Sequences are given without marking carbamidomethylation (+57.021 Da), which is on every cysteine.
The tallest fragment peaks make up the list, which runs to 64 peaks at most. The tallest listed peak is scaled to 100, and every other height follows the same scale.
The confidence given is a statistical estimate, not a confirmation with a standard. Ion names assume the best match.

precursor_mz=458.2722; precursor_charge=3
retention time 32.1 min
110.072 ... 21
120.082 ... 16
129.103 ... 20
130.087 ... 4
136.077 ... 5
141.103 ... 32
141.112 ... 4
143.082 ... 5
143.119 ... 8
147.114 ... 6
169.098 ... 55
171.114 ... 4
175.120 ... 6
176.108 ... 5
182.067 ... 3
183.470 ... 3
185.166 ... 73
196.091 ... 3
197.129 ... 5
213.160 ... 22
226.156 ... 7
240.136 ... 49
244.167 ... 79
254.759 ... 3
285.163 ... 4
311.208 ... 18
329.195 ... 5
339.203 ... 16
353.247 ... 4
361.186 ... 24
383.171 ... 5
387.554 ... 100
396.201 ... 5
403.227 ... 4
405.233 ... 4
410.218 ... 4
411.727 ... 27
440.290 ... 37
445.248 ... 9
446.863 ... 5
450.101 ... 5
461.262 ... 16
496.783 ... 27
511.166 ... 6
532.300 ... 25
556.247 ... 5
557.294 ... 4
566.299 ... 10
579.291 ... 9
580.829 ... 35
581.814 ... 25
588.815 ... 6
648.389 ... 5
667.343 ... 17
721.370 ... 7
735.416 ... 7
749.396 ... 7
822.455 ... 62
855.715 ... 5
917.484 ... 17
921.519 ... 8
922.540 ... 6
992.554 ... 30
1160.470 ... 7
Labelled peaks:
110.072  immonium H
129.103  y1-H2O
130.087  y1-NH3
141.103  internal PA-CO
143.082  internal AA
143.119  internal AV-CO
147.114  y1
169.098  internal PA
171.114  internal AV
185.166  a2
197.129  internal PV
213.160  b2
226.156  y2-H2O
240.136  internal PAA
244.167  y2
339.203  internal PAAV
383.171  internal SSAH
387.554  y12+++
411.727  y8++
440.290  y4
461.262  y9++
496.783  y10++
532.300  y11++
580.829  y12++
648.389  y6
735.416  y7
822.455  y8
921.519  y9
992.554  y10
Top hit: VLPAAVSSAHPVPK
Estimated probability: 0.99
Next best: n/a
Mods: none | Molecular formula: C63H105N17O17 | Monoisotopic mass: 1371.7874 Da | Precursor error: +5.3 ppm | Matched intensity: 75% | Cleavages seen: 10 of 13 | Protein: Methionine aminopeptidase 1D, mitochondrial (METAP1D, Q6UB28) | Location: 53-66 | Species: Homo sapiens | Measured neutral mass: 1371.795 Da | Order not shown by the fragments: V1-L2, A9-H10, P11-V12

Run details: The sample material stems from Homo sapiens. Fragmentation: HCD.